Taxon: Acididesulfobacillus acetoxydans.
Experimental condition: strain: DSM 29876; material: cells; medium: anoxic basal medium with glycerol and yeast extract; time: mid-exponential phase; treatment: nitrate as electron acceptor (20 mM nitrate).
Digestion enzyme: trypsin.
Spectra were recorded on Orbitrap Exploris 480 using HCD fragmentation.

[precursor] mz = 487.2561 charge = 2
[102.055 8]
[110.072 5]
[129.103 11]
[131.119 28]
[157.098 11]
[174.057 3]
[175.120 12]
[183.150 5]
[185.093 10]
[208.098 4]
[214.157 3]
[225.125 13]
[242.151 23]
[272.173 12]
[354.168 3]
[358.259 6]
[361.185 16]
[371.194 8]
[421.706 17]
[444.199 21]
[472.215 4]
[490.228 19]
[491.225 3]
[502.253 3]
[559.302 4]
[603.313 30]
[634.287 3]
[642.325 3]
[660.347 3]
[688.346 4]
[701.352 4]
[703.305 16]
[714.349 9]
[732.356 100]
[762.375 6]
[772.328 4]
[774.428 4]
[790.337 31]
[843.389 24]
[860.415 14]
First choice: LQEIEGER 0.99
Modifications: none
Elemental formula: C40H68N12O16
Precursor mass error: +10.3 ppm
Explained intensity: 60%
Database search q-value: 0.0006
Organism: Acididesulfobacillus acetoxydans
Neutral mass: 972.498 Da
Fragment ions: 102.055 = immonium E, 175.120 = y1, 214.157 = a2, 225.125 = b2-NH3, 242.151 = b2, 354.168 = b3-NH3, 361.185 = y3, 371.194 = b3, 421.706 = y7-H2O^2+, 472.215 = y4-H2O, 490.228 = y4, 603.313 = y5, 714.349 = y6-H2O, 732.356 = y6, 843.389 = y7-NH3, 860.415 = y7